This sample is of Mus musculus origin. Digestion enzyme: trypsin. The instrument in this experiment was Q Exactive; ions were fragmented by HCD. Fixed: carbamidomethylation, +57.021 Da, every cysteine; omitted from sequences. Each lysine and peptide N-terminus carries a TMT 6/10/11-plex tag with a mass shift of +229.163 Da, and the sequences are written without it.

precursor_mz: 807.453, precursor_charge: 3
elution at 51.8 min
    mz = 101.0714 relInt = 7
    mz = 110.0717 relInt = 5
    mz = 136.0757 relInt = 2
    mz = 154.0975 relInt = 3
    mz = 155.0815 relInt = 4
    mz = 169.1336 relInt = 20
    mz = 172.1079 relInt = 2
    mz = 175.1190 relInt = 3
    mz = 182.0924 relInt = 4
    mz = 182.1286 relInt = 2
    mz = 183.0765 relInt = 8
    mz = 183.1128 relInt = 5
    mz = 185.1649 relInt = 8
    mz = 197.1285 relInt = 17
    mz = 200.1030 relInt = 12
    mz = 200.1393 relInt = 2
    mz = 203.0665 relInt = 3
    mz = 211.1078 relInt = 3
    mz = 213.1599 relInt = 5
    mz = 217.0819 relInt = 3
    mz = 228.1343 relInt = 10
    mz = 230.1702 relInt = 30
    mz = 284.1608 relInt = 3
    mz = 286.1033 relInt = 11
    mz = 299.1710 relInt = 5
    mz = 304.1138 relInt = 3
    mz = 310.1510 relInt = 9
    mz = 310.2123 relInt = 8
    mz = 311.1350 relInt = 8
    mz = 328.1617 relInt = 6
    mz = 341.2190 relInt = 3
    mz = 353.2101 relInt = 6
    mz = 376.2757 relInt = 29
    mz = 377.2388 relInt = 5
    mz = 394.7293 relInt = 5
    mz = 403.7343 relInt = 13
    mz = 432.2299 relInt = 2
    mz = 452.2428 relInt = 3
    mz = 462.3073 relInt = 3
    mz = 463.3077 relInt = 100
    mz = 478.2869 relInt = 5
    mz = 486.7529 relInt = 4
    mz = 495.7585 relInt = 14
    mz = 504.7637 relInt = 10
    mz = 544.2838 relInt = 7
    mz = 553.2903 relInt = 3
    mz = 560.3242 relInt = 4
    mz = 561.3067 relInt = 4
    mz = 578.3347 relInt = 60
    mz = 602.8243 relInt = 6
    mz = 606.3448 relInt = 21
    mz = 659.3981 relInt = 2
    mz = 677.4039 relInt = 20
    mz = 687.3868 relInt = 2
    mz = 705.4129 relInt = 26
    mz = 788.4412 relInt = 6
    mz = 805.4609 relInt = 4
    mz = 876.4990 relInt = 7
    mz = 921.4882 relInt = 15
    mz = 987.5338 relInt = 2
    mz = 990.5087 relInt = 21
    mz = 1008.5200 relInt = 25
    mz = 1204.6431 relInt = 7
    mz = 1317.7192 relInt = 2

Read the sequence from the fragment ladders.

Taking the precursor at m/z 807.453 with its charge of 3+, we get a neutral mass of 2419.337 Da.

Stepping through the y ions from the C-terminus, beginning from water plus a proton (19.018):
y1 376.2757: +357.2579 = K(+229.16)
y2 463.3077: +87.0320 = S
y3 578.3347: +115.0270 = maybe D
y4 677.4039: +99.0692 = V
y5 805.4609: +128.0570 = Q
y6 876.4990: +71.0381 = A
Last y ion to whole peptide (MH+): 1543.85 = a gap (residues unknown)

From the N-terminus, the b series, with one proton (1.007) as its origin:
b1 377.2388: +376.2315 = F with the terminal +229.16
b2 478.2869: +101.0481 = T
b3 606.3448: +128.0579 = Q
b4 705.4129: +99.0681 = V
b6 921.4882: +216.0753 = maybe D + T, or E + S; order not shown
b7 1008.5200: +87.0318 = S
b9 1204.6431: +196.1231 = maybe P + V; order not shown
b10 1317.7192: +113.0761 = L/I

Between the cleavages of b 1317.7192 and y 876.4990, by the precursor mass: 227.13 = maybe A + R, or L/I + N, or Q + V; order not shown

Putting the steps together: FTQV(216.0753 Da)S(196.1231 Da)L(227.13 Da)AQV(115.0270 Da)SK. This is not a full sequence. Leu and Ile weigh the same, so both are written L.

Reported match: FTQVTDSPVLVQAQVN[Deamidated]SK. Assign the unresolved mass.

216.0753 = TD (calculated 216.075)
196.1231 = PV (calculated 196.121)
227.13 = VQ (calculated 227.127)
115.0270 = N[Deamidated] (calculated 115.027)
Peptide mass: 2419.336 Da (calculated).

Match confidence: 99%
Interpreted peaks: 463.3077 -> y2; 578.3347 -> y3; 230.1702 -> intact tag; 376.2757 -> y1; 705.4129 -> b4; 1008.5200 -> b7; 990.5087 -> b7-H2O; 606.3448 -> b3; 169.1336 -> internal PV-CO; 677.4039 -> y4; 197.1285 -> internal PV; 921.4882 -> b6; 200.1030 -> internal QA; 286.1033 -> internal TDS-H2O; 228.1343 -> internal QV; 185.1649 -> internal VL-CO; 310.2123 -> internal PVL; 1204.6431 -> b9; 101.0714 -> imm Q; 876.4990 -> y6; 328.1617 -> internal QAQ; 213.1599 -> internal VL; 377.2388 -> b1; 478.2869 -> b2; 299.1710 -> internal VQA; 561.3067 -> y3-NH3; 805.4609 -> y5; 560.3242 -> y3-H2O; 203.0665 -> internal DS; 284.1608 -> internal SPV; 304.1138 -> internal TDS; 341.2190 -> internal LVQ; 217.0819 -> internal TD; 200.1393 -> internal QV-CO; 172.1079 -> internal QA-CO; 987.5338 -> y7-NH3; 1317.7192 -> b10; 659.3981 -> y4-H2O